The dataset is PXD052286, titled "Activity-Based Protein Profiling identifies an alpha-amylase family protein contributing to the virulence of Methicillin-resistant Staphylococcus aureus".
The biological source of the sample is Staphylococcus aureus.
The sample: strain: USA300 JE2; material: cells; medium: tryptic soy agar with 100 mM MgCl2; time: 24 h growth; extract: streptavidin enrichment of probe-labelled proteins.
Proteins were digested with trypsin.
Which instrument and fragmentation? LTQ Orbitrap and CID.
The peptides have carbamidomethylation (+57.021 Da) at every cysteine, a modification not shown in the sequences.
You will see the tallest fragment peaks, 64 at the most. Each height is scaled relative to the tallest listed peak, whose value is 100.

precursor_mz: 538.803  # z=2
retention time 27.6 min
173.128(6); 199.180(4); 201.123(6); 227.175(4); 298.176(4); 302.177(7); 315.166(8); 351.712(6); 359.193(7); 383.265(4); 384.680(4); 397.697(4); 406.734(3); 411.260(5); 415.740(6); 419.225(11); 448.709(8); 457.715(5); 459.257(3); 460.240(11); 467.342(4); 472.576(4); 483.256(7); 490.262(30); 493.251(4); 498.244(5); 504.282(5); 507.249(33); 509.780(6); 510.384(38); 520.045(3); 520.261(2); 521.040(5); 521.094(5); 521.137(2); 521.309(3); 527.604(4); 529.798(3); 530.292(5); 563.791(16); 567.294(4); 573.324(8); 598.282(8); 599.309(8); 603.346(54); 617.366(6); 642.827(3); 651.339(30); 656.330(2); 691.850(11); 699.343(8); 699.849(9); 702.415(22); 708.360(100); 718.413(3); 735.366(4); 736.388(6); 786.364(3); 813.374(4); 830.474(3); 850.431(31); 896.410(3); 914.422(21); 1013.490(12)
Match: LLNYITPDK [high, 90%]
Calculated mass: 1075.5914 Da
Matched intensity: 14%
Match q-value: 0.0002
Neutral mass: 1075.591 Da
Assigned peaks: 199.180 (a2), 227.175 (b2), 359.193 (y3), 460.240 (y4), 504.282 (b4), 529.798 (parent-H2O^2), 530.292 (parent-NH3^2), 573.324 (y5), 617.366 (b5), 718.413 (b6), 736.388 (y6), 850.431 (y7)